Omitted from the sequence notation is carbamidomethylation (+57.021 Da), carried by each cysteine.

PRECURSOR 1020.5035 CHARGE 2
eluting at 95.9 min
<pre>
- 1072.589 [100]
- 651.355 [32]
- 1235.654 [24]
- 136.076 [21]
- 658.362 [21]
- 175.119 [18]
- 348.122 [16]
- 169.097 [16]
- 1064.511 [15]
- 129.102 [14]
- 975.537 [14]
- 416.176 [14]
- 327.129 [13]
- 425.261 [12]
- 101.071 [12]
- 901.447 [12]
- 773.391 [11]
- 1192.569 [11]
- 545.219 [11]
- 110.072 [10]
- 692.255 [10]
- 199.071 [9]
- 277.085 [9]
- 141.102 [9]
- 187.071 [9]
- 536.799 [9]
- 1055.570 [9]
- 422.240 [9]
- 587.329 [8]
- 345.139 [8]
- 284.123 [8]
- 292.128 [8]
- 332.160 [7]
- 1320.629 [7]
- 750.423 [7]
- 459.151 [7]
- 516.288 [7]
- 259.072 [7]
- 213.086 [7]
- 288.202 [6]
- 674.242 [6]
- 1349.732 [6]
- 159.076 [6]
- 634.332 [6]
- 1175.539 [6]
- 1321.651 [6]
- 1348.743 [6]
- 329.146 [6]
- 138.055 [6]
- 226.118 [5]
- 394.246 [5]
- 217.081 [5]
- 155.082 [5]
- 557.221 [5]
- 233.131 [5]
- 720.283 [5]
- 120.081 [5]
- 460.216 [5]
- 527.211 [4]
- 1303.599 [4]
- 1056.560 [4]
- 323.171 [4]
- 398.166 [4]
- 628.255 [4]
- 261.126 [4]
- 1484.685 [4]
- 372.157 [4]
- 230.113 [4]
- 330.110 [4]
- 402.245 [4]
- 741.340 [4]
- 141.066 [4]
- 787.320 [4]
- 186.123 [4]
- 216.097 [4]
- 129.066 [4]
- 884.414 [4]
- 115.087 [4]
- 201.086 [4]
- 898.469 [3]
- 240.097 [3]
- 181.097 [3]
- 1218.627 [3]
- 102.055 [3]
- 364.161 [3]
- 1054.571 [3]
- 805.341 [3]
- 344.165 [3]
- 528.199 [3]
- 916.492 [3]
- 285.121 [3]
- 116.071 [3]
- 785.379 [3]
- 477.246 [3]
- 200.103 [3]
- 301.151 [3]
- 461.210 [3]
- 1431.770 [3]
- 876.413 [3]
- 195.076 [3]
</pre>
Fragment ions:
- 175.119: y1 +R
- 288.202: y2 +L
- 425.261: y3 +H
- 651.355: y5 +PE
- 750.423: y6 +V
- 975.537: y8 +PQ
- 1072.589: y9 +P
- 536.799: y9^2
- 1235.654: y10 +Y
- 1348.743: y11 +I
- 217.081: b2 +DT
- 345.139: b3 +Q
- 416.176: b4 +A
- 545.219: b5 +E
- 692.255: b6 +M(ox)
- 805.341: b7 +I
- 634.332: y5-NH3
- 1054.571: y9-H2O
- 1055.570: y9-NH3
- 1218.627: y10-NH3
- 1431.770: y12-CH4SO
- 199.071: b2-H2O
- 327.129: b3-H2O
- 398.166: b4-H2O
- 527.211: b5-H2O
- 628.255: b6-CH4SO
- 674.242: b6-H2O
- 741.340: b7-CH4SO
- 200.103: internal QA
- 201.086: internal AE
- 226.118: internal PQ
- 230.113: internal TQ
- 233.131: internal M(ox)I-CO
- 259.072: internal EM(ox)-H2O
- 261.126: internal M(ox)I
- 277.085: internal EM(ox)
- 301.151: internal TQA
- 323.171: internal PPQ
- 329.146: internal QAE
- 330.110: internal AEM(ox)-H2O
- 348.122: internal AEM(ox)
- 364.161: internal PEH
- 422.240: internal PPQV
- 477.246: internal PEHL
- 101.071: Q immonium
- 102.055: E immonium
- 110.072: H immonium
- 136.076: Y immonium
Likeliest peptide: DTQAEM(ox)IYPPQVPEHLR, 0.90
Mods: oxidation on M6; Calculated mass: 2038.9782 Da; Mass error: +7.0 ppm; Share of listed intensity explained: 60%; Bonds covered: 13 of 16; Source protein: Prostaglandin G/H synthase 2 (PTGS2, P35354); Protein positions: 254-270; Protein's organism: Homo sapiens; Order not shown by the fragments: D1-T2, P10-Q11, P13-E14

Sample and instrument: Biological source: Homo sapiens. The sample: material: primary fibroblasts; treatment: interleukin 1-beta; extract: cytoplasmic fraction; method: Q Exactive, data-dependent, label-free. The proteins had been digested by trypsin. Fragmentation was carried out by HCD.